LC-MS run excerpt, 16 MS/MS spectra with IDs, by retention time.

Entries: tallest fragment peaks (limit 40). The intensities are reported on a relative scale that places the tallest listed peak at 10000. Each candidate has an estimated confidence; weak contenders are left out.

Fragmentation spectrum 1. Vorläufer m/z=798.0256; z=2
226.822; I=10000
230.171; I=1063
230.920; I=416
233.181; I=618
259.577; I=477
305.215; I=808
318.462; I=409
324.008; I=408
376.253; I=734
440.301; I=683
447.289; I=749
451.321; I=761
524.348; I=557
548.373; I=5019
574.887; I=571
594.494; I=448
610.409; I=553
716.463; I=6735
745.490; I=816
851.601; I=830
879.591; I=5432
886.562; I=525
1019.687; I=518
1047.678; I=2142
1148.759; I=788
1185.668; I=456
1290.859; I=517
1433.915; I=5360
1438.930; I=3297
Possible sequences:
1. [TMTpro]-AAK[TMTpro]PAPK[TMTpro] 99%
Protein: Uncharacterized protein (Bd2092, Q6MLC1)
Protein's organism: Bdellovibrio bacteriovorus
Neutral mass: 1594.037 Da
Ion assignments:
305.22 → tag ion
376.25 → b1
447.29 → b2
451.32 → y1
524.35 → b5^2+
548.37 → y2
574.89 → y5^2+
610.41 → y6^2+
716.46 → y4
851.60 → a3
879.59 → b3
1019.69 → a5
1047.68 → b5
1148.76 → y5

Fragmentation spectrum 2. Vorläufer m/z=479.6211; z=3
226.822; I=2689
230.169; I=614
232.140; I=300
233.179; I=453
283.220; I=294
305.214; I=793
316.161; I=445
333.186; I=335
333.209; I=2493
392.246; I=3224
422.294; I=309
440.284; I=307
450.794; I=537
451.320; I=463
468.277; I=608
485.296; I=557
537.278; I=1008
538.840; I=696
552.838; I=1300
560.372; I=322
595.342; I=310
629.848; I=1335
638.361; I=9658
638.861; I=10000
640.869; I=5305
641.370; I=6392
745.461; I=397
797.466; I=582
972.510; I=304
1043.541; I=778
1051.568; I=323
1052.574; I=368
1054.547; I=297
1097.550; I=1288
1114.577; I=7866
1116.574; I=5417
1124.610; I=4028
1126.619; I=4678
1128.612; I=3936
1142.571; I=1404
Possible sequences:
1. [TMTpro]-YK[TMTpro]GFTGR 90%
Protein: Porin (Bd0574, Q6MQA4)
Protein's organism: Bdellovibrio bacteriovorus
Neutral mass: 1435.841 Da
Ion assignments:
232.14 → y2
305.21 → tag ion
316.16 → y3-NH3
333.19 → y3
440.28 → a1
450.79 → b2^2+
468.28 → b1
485.30 → y6^2+
537.28 → y5
552.84 → b4^2+

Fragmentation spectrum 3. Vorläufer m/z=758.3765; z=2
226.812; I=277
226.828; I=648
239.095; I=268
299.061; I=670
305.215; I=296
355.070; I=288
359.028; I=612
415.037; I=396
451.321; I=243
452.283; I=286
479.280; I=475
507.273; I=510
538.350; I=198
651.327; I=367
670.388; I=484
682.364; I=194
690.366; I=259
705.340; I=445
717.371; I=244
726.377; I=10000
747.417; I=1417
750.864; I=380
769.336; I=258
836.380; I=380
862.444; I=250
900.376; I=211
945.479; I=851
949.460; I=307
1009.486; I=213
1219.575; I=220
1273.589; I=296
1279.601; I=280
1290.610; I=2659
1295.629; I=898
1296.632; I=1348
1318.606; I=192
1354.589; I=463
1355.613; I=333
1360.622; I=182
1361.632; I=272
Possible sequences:
1. [TMTpro]-SDM[Oxidation]DMIVAGTR 90%
Protein: Polyribonucleotide nucleotidyltransferase (pnp, Q6MMS2)
Protein's organism: Bdellovibrio bacteriovorus
Neutral mass: 1514.738 Da
Ion assignments:
305.22 → tag ion
479.28 → a2
507.27 → b2
705.34 → b4-CH4SO
726.38 → p-CH4SO^2+
747.42 → y7
769.34 → b4
836.38 → b5-CH4SO
862.44 → y8
900.38 → b5
945.48 → y9-CH4SO
949.46 → b6-CH4SO
1009.49 → y9

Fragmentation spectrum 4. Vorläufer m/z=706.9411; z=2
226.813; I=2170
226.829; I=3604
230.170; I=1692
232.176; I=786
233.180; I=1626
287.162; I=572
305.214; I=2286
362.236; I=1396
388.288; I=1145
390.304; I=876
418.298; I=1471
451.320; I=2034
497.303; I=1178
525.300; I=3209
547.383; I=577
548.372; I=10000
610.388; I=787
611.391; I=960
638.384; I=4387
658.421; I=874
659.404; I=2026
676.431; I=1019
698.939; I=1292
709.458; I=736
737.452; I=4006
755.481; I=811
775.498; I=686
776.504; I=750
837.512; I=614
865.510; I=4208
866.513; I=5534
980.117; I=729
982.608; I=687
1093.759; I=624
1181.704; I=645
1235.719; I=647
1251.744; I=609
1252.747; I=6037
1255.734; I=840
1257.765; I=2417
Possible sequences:
1. [TMTpro]-GYLVQPK[TMTpro] 99%
Protein: Putative glycosyltransferase (Bd1868, Q6MLY5)
Protein's organism: Bdellovibrio bacteriovorus
Neutral mass: 1411.868 Da
Ion assignments:
305.21 → tag ion
362.24 → b1
451.32 → y1
497.30 → a2
525.30 → b2
548.37 → y2
610.39 → a3
638.38 → b3
658.42 → y3-H2O
659.40 → y3-NH3
676.43 → y3
709.46 → a4
737.45 → b4
775.50 → y4
837.51 → a5
865.51 → b5

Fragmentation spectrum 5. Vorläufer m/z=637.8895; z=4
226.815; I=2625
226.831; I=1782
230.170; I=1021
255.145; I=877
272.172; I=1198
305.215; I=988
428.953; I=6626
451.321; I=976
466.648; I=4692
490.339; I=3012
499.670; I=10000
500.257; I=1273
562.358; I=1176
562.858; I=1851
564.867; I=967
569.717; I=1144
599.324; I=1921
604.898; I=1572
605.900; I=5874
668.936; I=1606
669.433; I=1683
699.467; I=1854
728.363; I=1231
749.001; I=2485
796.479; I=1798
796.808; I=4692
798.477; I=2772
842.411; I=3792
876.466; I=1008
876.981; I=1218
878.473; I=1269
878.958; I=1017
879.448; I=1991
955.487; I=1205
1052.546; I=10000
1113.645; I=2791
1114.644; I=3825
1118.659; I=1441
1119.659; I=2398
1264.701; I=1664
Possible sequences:
1. [TMTpro]-K[TMTpro]K[TMTpro]DLVPLNEVNNPR 99%
Protein: Sigma factor sigB regulation protein rsbU (rsbU, Q6MKI6)
Protein's organism: Bdellovibrio bacteriovorus
Neutral mass: 2547.529 Da
Ion assignments:
255.15 → y2-NH3
272.17 → y2
305.22 → tag ion
428.95 → b3^3+
466.65 → b4^3+
499.67 → b5^3+
500.26 → y4
569.72 → b7^3+
599.32 → y5
699.47 → b4^2+
728.36 → y6
749.00 → b5^2+
842.41 → y7
955.49 → y8
1052.55 → y9
1264.70 → y11

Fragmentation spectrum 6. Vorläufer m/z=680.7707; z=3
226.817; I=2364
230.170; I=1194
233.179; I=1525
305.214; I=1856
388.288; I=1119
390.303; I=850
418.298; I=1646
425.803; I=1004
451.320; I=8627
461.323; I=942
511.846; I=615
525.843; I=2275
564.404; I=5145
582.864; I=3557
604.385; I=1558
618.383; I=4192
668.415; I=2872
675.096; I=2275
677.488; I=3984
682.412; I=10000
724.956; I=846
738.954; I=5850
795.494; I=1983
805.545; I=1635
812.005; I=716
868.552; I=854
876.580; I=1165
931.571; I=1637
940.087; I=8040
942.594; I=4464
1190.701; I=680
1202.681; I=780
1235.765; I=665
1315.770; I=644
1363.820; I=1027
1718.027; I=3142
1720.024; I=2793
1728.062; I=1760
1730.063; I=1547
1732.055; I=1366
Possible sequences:
1. [TMTpro]-LK[TMTpro]AENAQLIK[TMTpro] 99%
Protein: Cell wall-binding protein associated metalloendopeptidase (Bd0398, Q6MQR2)
Protein's organism: Bdellovibrio bacteriovorus
Neutral mass: 2039.290 Da
Ion assignments:
305.21 → tag ion
390.30 → a1
418.30 → b1
425.80 → b2^2+
451.32 → y1
461.32 → b3^2+
525.84 → b4^2+
564.40 → y2
582.86 → b5^2+
618.38 → b6^2+
675.10 → p-NH3^3+
677.49 → y3
682.41 → b7^2+
738.95 → b8^2+
795.49 → b9^2+
805.55 → y4
812.01 → y9^2+
876.58 → y5
1190.70 → y8
1235.77 → b6
1363.82 → b7

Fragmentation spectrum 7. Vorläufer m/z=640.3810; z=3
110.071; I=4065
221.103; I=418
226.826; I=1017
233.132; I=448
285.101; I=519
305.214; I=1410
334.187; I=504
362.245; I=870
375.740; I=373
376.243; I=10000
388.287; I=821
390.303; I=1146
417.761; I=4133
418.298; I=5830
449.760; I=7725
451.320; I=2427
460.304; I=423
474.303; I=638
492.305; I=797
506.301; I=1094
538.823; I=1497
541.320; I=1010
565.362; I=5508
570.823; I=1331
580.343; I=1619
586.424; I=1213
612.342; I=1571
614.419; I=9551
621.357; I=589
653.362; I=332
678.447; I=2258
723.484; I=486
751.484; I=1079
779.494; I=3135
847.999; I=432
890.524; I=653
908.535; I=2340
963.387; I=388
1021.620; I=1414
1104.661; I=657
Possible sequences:
1. [TMTpro]-IPVHM[Oxidation]IETINK[TMTpro] 99%
Protein: RNA polymerase sigma factor SigA (rpoD, Q6MR57)
Protein's organism: Bdellovibrio bacteriovorus
Neutral mass: 1918.121 Da
Ion assignments:
110.07 → Imm-H
285.10 → internal-HM[Oxidation]
305.21 → tag ion
334.19 → internal-PVH
376.24 → b4^2+
390.30 → a1
418.30 → b1
449.76 → b5^2+
451.32 → y1
506.30 → b6^2+
565.36 → y2
570.82 → b7^2+
586.42 → a3
612.34 → b8-H2O^2+
614.42 → b3
621.36 → y8-CH4SO^2+
653.36 → y8^2+
678.45 → y3
723.48 → a4
751.48 → b4
779.49 → y4
890.52 → y5-H2O
908.54 → y5
1021.62 → y6
1104.66 → y7-CH4SO

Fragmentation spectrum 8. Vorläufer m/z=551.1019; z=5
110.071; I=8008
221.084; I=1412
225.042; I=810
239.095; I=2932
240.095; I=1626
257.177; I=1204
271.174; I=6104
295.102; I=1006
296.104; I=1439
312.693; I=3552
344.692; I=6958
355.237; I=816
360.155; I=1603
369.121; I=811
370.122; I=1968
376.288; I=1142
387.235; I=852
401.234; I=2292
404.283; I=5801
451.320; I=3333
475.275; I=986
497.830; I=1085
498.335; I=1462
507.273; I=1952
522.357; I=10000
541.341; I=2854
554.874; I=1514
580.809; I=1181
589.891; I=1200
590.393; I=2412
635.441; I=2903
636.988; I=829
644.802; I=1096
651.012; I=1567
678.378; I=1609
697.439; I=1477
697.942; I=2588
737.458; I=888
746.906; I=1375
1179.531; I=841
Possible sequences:
1. [TMTpro]-VHM[Oxidation]LPDFVHFNHNAHIAK[TMTpro] 99%
Protein: Cytochrome c3 (Bd1607, Q6MMM0)
Protein's organism: Bdellovibrio bacteriovorus
Neutral mass: 2750.473 Da
Ion assignments:
110.07 → Imm-H
271.17 → b2^2+
344.69 → b3^2+
360.16 → internal-PDF
376.29 → a1
401.23 → b4^2+
404.28 → b1
451.32 → y1
507.27 → b6^2+
522.36 → y2
541.34 → b2
580.81 → b7^2+
635.44 → y3
636.99 → b13^3+
651.01 → y14^3+
678.38 → y9^2+
737.46 → b4-CH4SO
746.91 → y10^2+

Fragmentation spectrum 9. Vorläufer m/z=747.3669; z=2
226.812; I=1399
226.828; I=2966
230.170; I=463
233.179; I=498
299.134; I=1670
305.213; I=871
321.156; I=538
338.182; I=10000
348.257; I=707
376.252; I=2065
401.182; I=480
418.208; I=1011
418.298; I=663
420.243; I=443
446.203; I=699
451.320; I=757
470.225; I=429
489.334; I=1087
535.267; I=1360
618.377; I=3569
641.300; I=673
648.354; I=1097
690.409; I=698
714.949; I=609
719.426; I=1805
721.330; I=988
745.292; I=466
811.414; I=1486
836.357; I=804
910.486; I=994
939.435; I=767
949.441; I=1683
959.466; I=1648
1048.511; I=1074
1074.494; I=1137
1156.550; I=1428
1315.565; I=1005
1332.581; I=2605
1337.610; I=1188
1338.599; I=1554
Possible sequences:
1. [TMTpro]-DDIYVMDYR 99%
Protein: Dipeptide transport system permease protein (dppC, Q6MQU7)
Protein's organism: Bdellovibrio bacteriovorus
Neutral mass: 1492.719 Da
Ion assignments:
305.21 → tag ion
321.16 → y2-NH3
338.18 → y2
420.24 → b1
535.27 → b2
648.35 → b3
811.41 → b4
910.49 → b5
959.47 → y7
1074.49 → y8
1156.55 → b7

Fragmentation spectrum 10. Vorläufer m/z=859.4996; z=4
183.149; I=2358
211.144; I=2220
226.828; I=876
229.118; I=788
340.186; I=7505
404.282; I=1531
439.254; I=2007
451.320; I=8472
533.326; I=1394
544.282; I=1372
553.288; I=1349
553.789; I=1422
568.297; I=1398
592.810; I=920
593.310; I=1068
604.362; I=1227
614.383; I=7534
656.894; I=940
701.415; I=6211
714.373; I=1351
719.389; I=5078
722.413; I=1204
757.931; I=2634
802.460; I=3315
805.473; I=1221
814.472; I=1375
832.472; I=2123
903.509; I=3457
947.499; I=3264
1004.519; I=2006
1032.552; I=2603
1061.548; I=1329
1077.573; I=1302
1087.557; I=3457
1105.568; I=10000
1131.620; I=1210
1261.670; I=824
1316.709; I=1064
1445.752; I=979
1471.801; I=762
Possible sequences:
1. [TMTpro]-TK[TMTpro]LEMTMALPTPEAAQETK[TMTpro]K[TMTpro] 90%
Protein: Activator of Hsp90 ATPase homologue 1/2-like C-terminal domain-containing protein (Bd3667, Q6MH87)
Protein's organism: Bdellovibrio bacteriovorus
Neutral mass: 3433.969 Da
Ion assignments:
451.32 → y1
656.89 → b6^2+
722.41 → b7^2+
757.93 → b8^2+
805.47 → y9^2+
814.47 → b9^2+

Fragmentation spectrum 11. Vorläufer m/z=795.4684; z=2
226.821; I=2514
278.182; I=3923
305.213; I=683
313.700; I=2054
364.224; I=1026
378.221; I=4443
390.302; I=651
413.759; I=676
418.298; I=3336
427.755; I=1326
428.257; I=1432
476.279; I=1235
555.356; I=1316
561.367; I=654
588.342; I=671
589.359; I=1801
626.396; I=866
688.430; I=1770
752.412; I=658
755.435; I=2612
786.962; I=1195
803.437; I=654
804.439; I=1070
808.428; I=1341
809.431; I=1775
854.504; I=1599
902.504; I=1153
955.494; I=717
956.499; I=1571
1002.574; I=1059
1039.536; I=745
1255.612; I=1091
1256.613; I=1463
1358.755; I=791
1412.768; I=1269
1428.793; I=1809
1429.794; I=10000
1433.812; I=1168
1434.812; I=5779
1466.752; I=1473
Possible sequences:
1. [TMTpro]-GNLVVASVLSGNR 90%
Protein: Aconitate hydratase (acnA, Q6MIH9)
Protein's organism: Bdellovibrio bacteriovorus
Neutral mass: 1588.922 Da
Ion assignments:
305.21 → tag ion
476.28 → b2
561.37 → a3
589.36 → b3
688.43 → b4
803.44 → y8
902.50 → y9
Apparently also in the isolation window: [TMTpro]-IHAEVPLSEM[Oxidation]FGYATQLR (3+, m/z 794.75): b2 555.36, y5 588.34, b3 626.40, b4 755.44, y7 808.43, b5 854.50, y8 955.49

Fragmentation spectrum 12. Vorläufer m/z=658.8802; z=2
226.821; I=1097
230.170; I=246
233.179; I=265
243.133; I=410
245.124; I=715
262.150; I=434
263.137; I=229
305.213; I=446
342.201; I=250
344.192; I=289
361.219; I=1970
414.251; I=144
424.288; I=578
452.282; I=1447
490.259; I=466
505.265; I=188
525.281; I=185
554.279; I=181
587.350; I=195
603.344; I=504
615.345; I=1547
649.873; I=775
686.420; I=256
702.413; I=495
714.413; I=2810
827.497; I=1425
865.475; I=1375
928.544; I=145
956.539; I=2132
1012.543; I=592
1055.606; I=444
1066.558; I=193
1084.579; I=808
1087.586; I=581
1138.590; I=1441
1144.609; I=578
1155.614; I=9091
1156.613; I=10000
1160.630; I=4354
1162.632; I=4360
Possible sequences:
1. [TMTpro]-FYVLEVSR 99%
Protein: Uncharacterized protein (Bd2726, Q6MJP4)
Protein's organism: Bdellovibrio bacteriovorus
Neutral mass: 1315.746 Da
Ion assignments:
245.12 → y2-NH3
262.15 → y2
305.21 → tag ion
342.20 → internal-VLE
344.19 → y3-NH3
361.22 → y3
424.29 → a1
452.28 → b1
490.26 → y4
505.27 → internal-YVLE
587.35 → a2
603.34 → y5
615.35 → b2
649.87 → p-H2O^2+
686.42 → a3
702.41 → y6
714.41 → b3
827.50 → b4
865.48 → y7
928.54 → a5
956.54 → b5
1055.61 → b6

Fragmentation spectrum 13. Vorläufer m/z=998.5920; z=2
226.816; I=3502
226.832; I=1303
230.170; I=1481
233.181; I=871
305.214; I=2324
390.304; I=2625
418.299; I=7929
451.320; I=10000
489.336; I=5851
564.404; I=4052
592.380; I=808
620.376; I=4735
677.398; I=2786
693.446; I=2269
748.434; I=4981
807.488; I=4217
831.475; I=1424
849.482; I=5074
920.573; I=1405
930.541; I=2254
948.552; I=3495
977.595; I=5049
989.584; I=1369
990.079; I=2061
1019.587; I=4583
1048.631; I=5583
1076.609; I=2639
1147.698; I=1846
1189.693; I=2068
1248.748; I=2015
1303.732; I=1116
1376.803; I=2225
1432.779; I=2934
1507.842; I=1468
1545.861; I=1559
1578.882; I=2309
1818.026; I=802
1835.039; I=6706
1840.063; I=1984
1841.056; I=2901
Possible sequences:
1. [TMTpro]-LAMGATVAGLNEIK[TMTpro] 99%
Protein: Methylisocitrate lyase (Bd2502, Q6MKA5)
Protein's organism: Bdellovibrio bacteriovorus
Neutral mass: 1995.169 Da
Ion assignments:
305.21 → tag ion
390.30 → a1
418.30 → b1
451.32 → y1
489.34 → b2
564.40 → y2
592.38 → a3
620.38 → b3
677.40 → b4
693.45 → y3
748.43 → b5
807.49 → y4
831.48 → b6-H2O
849.48 → b6
920.57 → y5
930.54 → b7-H2O
948.55 → b7
977.60 → y6
989.58 → p-H2O^2+
990.08 → p-NH3^2+
1019.59 → b8
1048.63 → y7
1076.61 → b9
1147.70 → y8
1189.69 → b10
1248.75 → y9
1303.73 → b11
1376.80 → y11
1432.78 → b12
1507.84 → y12
1545.86 → b13
1578.88 → y13

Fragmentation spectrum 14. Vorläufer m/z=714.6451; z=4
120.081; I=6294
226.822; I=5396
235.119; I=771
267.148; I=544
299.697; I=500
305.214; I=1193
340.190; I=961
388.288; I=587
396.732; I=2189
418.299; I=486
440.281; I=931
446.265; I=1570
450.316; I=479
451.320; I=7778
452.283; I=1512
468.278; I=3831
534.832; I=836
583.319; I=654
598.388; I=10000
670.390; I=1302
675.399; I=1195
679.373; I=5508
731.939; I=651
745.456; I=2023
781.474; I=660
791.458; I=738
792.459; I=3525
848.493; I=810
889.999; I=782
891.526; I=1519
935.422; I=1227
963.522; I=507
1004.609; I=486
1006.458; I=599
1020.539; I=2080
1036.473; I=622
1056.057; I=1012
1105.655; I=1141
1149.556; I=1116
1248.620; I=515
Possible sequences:
1. [TMTpro]-YPNLVLTPHIGANTEDAFFK[TMTpro] 99%
Protein: Phosphoglycerate dehydrogenase (B9G79_11500, A0A1Z3N9J9)
Protein's organism: Bdellovibrio bacteriovorus
Neutral mass: 2854.551 Da
Ion assignments:
120.08 → Imm-F
235.12 → internal-PH
299.70 → y2^2+
305.21 → tag ion
440.28 → a1
451.32 → y1
468.28 → b1
598.39 → y2
670.39 → b9^2+
679.37 → b3
745.46 → y3
792.46 → b4
890.00 → b14-NH3^2+
891.53 → b5
1004.61 → b6
1020.54 → b16^2+
1056.06 → b17^2+
1105.66 → b7

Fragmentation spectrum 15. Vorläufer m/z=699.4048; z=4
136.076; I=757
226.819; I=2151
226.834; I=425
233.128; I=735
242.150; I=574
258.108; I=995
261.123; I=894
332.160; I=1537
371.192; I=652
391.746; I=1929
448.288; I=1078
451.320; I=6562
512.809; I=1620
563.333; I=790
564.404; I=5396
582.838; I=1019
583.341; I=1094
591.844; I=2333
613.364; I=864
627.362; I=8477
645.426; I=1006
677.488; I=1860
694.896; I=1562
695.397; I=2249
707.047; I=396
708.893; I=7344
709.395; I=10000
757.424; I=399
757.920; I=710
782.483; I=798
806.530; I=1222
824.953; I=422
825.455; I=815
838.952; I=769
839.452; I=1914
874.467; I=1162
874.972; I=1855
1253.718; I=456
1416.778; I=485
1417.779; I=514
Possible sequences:
1. [TMTpro]-LGVAHIETGAYPYALQELLK[TMTpro] 99%
Protein: Uncharacterized protein (pilF, Q6MGU2)
Protein's organism: Bdellovibrio bacteriovorus
Neutral mass: 2793.590 Da
Ion assignments:
136.08 → Imm-Y
233.13 → internal-YP-CO
242.15 → internal-LQ
258.11 → internal-QE
261.12 → internal-YP
332.16 → internal-AYP
371.19 → internal-LQE
391.75 → b5^2+
448.29 → b6^2+
451.32 → y1
512.81 → b7^2+
563.33 → b8^2+
564.40 → y2
582.84 → b9-H2O^2+
583.34 → b9-H2O^2+ 13C
591.84 → b9^2+
627.36 → b10^2+
645.43 → b4
677.49 → y3
694.90 → p-H2O^4+
708.89 → b11^2+
709.40 → b11^2+ 13C
757.42 → b12^2+
757.92 → b12^2+ 13C
782.48 → b5
806.53 → y4
838.95 → b13^2+
874.47 → b14^2+
874.97 → b14^2+ 13C
1253.72 → b10
1416.78 → b11
1417.78 → b11 13C

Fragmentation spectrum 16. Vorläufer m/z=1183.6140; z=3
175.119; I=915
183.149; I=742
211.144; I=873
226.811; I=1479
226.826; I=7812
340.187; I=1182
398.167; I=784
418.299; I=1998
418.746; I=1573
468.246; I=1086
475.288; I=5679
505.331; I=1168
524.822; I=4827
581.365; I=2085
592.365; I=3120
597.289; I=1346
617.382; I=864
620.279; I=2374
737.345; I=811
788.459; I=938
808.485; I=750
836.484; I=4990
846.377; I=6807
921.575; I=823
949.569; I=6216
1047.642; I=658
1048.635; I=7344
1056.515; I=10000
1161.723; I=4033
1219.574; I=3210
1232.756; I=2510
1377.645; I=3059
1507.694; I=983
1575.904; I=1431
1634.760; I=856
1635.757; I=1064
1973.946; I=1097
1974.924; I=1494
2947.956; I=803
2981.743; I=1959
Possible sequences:
1. [TMTpro]-LSSPFLVLATQNPLEQEGTYPLPEAQMDR 99%
Protein: Putative Mg chelatase (Bd2797, Q6MJI0)
Protein's organism: Bdellovibrio bacteriovorus
Neutral mass: 3547.820 Da
Ion assignments:
175.12 → y1
183.15 → internal-PL-CO
211.14 → internal-PL
340.19 → internal-PLE
418.30 → b1
468.25 → internal-PLEQ
505.33 → b2
592.37 → b3
597.29 → internal-PLEQE
620.28 → y5
808.49 → a5
836.48 → b5
846.38 → y7
921.58 → a6
949.57 → b6
1048.64 → b7
1056.52 → y9
1161.72 → b8
1219.57 → y10
1232.76 → b9
1377.65 → y12
1575.90 → b12
1634.76 → y14
1635.76 → y14 13C
1973.95 → y17

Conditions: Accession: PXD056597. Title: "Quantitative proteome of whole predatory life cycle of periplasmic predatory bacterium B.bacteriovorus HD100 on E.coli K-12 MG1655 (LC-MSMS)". The sample was obtained from Bdellovibrio bacteriovorus HD100. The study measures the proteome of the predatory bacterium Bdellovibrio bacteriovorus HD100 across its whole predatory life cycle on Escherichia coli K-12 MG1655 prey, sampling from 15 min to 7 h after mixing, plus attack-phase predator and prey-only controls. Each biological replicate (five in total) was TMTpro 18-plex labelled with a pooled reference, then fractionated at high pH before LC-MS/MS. The protease here was trypsin. What were the spectra measured on? Orbitrap Fusion Lumos.